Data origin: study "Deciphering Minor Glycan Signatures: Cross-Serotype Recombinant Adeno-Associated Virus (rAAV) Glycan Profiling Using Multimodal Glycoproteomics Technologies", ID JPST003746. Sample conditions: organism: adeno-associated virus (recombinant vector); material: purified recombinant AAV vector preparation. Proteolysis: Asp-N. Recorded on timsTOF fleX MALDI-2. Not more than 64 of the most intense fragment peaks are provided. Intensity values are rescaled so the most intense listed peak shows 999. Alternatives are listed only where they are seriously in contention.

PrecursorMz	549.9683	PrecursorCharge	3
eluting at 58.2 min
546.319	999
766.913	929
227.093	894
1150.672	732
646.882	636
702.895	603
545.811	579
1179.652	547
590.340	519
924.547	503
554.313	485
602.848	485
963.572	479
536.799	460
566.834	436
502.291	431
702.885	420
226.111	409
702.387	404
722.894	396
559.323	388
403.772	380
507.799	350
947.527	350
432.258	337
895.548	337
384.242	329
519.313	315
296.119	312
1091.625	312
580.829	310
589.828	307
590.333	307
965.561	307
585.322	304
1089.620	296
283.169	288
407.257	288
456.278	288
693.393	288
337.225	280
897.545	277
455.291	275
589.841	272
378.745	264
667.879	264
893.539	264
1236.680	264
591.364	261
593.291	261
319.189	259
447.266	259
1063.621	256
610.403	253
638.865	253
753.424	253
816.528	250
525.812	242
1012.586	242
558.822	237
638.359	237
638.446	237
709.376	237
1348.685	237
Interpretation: APGKKRPVEQSPQEP
Assignment confidence: 90%
Could also be: -
Monoisotopic mass: 1646.8740 Da | Precursor mass error: +5.5 ppm | Bond coverage: 6 of 14 | Order not fixed by the main ion series: A1-E9
Identified fragments:
  546.32 b10++
  766.91 b14++
  963.57 b9
  702.89 y12-H2O++
  702.39 b13++
  1091.63 b10
  580.83 b11-H2O++
  693.39 b13-H2O++
  589.84 b11++
  638.87 b12++ 13C
  816.53 b8-H2O
  638.36 b12++